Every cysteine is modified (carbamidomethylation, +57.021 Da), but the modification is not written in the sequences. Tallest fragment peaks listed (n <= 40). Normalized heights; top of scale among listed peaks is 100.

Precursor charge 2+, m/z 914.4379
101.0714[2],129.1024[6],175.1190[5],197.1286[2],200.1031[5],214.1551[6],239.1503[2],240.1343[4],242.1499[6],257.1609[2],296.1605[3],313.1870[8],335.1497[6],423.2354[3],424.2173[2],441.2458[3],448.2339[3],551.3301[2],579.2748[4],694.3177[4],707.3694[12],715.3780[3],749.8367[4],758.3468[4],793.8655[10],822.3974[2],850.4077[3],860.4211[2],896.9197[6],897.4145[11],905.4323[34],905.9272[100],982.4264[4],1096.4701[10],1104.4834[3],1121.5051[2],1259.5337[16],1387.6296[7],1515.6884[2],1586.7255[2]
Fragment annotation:
  175.1190 y1
  335.1497 y2
  448.2339 y3
  579.2748 y4
  707.3694 y5
  822.3974 y6
  982.4264 y7
  1096.4701 y8
  1259.5337 y9
  1387.6296 y10
  694.3177 y10 2+
  1515.6884 y11
  758.3468 y11 2+
  1586.7255 y12
  793.8655 y12 2+
  850.4077 y13 2+
  242.1499 b2
  313.1870 b3
  441.2458 b4
  1121.5051 b9
  749.8367 y11-NH3 2+
  296.1605 b3-NH3
  423.2354 b4-H2O
  424.2173 b4-NH3
  551.3301 b5-H2O
  715.3780 b6-NH3
  1104.4834 b9-NH3
  101.0714 a1
  214.1551 a2
  905.4323 precursor-H2O 2+
  905.9272 precursor-NH3 2+
  200.1031 internal AQ
  257.1609 internal QK
Candidates:
  QLAQKYNCDKMICR [very strong]
Modified residues: only the fixed ones
Formula: C75H126N24O23S3
Theoretical neutral mass: 1826.8590 Da
Error: +1.2 ppm
Bond coverage: 13 of 13

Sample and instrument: The biological source of the sample is Homo sapiens. The sample: strain: K562; material: cytoplasmic fraction; extract: total protein; method: nanoLC-MS/MS Q Exactive Plus, data-dependent; fraction: unfractionated. Peptides were produced with trypsin as the protease. Method used for fragmentation: HCD.